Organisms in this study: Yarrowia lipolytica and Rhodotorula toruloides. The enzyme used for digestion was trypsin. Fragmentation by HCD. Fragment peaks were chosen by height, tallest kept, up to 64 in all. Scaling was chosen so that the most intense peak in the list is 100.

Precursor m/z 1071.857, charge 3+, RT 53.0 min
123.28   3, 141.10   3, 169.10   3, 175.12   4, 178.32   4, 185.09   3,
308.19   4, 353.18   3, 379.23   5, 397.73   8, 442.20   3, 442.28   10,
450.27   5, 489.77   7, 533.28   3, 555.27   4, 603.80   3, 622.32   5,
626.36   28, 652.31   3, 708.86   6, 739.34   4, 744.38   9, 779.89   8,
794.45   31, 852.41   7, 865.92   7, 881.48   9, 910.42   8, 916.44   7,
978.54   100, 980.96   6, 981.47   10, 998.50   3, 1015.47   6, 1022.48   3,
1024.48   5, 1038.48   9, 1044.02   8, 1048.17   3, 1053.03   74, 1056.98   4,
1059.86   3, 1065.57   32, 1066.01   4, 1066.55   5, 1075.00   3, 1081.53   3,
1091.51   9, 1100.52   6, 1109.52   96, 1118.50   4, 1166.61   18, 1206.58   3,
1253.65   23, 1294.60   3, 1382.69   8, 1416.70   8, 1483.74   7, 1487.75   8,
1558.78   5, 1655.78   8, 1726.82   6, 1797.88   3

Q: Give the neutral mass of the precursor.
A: The m/z less the proton mass (1.00728), all multiplied by 3, is 3212.549 Da.

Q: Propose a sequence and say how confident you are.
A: APTTSDSLHAQPPLAAGDTESTSPSPAPSPGLR (0.99)

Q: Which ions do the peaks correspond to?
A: 175.12 (y1 +R), 442.28 (y4 +PGL), 626.36 (y6 +PS), 794.45 (y8 +PA), 397.73 (y8++), 881.48 (y9 +S), 978.54 (y10 +P), 489.77 (y10++), 1065.57 (y11 +S), 533.28 (y11++), 1166.61 (y12 +T), 1253.65 (y13 +S), 1382.69 (y14 +E), 1483.74 (y15 +T), 1655.78 (y17 +GD), 1726.82 (y18 +A), 1797.88 (y19 +A), 1053.03 (y22++ +PPL), 1048.17 (y32+++), 169.10 (b2 +AP), 910.42 (b9), 981.47 (b10 +A), 1109.52 (b11 +Q), 555.27 (b11++), 1206.58 (b12 +P), 603.80 (b12++), 652.31 (b13++ +P), 1416.70 (b14 +L), 708.86 (b14++), 1487.75 (b15 +A), 744.38 (b15++), 1558.78 (b16 +A), 779.89 (b16++), 865.92 (b18++ +GD), 916.44 (b19++ +T), 980.96 (b20++ +E), 1024.48 (b21++ +S), 1075.00 (b22++ +T), 1294.60 (b27++), 1044.02 (y22-H2O++), 353.18 (b4-H2O), 1091.51 (b11-H2O), 1015.47 (b21-H2O++), 1066.01 (b22-H2O++), 141.10 (a2), 185.09 (internal SP), 308.19 (internal PPL), 379.23 (internal PPLA), 450.27 (internal PPLAA)